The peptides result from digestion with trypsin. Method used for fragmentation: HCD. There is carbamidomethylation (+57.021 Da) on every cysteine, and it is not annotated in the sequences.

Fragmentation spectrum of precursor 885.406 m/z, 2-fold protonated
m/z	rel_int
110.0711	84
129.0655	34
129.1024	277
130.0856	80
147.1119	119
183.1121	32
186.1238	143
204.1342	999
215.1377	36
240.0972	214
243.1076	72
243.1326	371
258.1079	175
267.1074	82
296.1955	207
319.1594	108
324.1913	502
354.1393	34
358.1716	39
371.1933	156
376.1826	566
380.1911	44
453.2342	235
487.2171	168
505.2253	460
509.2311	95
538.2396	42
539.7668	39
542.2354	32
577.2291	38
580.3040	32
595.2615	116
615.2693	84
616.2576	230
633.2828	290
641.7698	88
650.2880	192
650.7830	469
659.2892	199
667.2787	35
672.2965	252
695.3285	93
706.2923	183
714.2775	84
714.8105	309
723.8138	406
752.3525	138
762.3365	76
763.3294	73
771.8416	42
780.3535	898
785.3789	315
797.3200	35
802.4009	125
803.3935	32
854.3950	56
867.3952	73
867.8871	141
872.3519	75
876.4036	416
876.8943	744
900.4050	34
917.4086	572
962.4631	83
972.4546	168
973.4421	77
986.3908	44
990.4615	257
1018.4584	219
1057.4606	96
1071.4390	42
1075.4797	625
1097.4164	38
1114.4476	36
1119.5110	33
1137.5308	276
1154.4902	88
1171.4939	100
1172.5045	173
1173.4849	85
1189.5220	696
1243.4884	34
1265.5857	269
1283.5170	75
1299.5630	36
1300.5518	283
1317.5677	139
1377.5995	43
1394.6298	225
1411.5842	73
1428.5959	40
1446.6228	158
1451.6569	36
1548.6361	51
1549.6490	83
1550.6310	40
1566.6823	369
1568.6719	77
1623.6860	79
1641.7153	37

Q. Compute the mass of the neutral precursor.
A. Multiplying (m/z − 1.00728) by 2 gives a neutral mass of 1768.797 Da.

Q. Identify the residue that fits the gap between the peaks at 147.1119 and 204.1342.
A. It works out to 57.0223, which fits glycine (G) (residue mass 57.0215).

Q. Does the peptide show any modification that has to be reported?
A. Yes, the peptide is modified: cyclisation to pyroglutamate on the N-terminus.

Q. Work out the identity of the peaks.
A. y1 +K = 147.1119 | y2 +G = 204.1342 | y3 +D = 319.1594 | y4 +G = 376.1826 | y5 +E = 505.2253 | y6 +Q = 633.2828 | y7 +F = 780.3535 | y8 +H = 917.4086 | y9 +T = 1018.4584 | y10 +G = 1075.4797 | y10²⁺ = 538.2396 | y11 +N = 1189.5220 | y11²⁺ = 595.2615 | y12 +Q = 1317.5677 | y12²⁺ = 659.2892 | y13 +E = 1446.6228 | y13²⁺ = 723.8138 | b3 +(pyro)-QVI = 324.1913 | b4 +E = 453.2342 | b6 +QN = 695.3285 | b7 +G = 752.3525 | b9 +TH = 990.4615 | b10 +F = 1137.5308 | b11 +Q = 1265.5857 | b12 +E = 1394.6298 | b13 +G = 1451.6569 | b14 +D = 1566.6823 | b15 +G = 1623.6860 | y1-H2O = 129.1024 | y1-NH3 = 130.0856 | y2-H2O = 186.1238 | y4-H2O = 358.1716 | y5-H2O = 487.2171 | y6-H2O = 615.2693 | y6-NH3 = 616.2576 | y7-H2O = 762.3365 | y7-NH3 = 763.3294 | y10-H2O = 1057.4606 | y11-NH3 = 1172.5045 | y12-H2O = 1299.5630 | y12-NH3 = 1300.5518 | y12-H2O²⁺ = 650.2880 | y12-NH3²⁺ = 650.7830 | y13-H2O = 1428.5959 | y13-H2O²⁺ = 714.8105 | y14-NH3²⁺ = 771.8416 | b9-H2O = 972.4546 | b9-NH3 = 973.4421 | b10-H2O = 1119.5110 | b12-NH3 = 1377.5995 | b14-NH3 = 1549.6490 | a2 = 183.1121 | a3 = 296.1955 | a9 = 962.4631 | p-H2O²⁺ = 876.4036 | p-NH3²⁺ = 876.8943 | int. IE-CO = 215.1377 | int. EQ-H2O = 240.0972 | int. QN = 243.1076 | int. IE = 243.1326 | int. EQ = 258.1079 | int. IEQ = 371.1933 | int. HFQE = 542.2354 | imm(H) = 110.0711

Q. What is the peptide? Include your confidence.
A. (pyro)-QVIEQNGTHFQEGDGK - secure

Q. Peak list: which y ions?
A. y1, y2, y3, y4, y5, y6, y7, y8, y9, y10, y11, y12 and y13.

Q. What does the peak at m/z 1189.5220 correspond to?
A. m/z 1189.5220 is assigned as y11, that is, the last 11 residues (NGTHFQEGDGK), charge 1+.

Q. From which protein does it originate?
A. Dystonin (DST, Q03001), residues 3802 to 3817.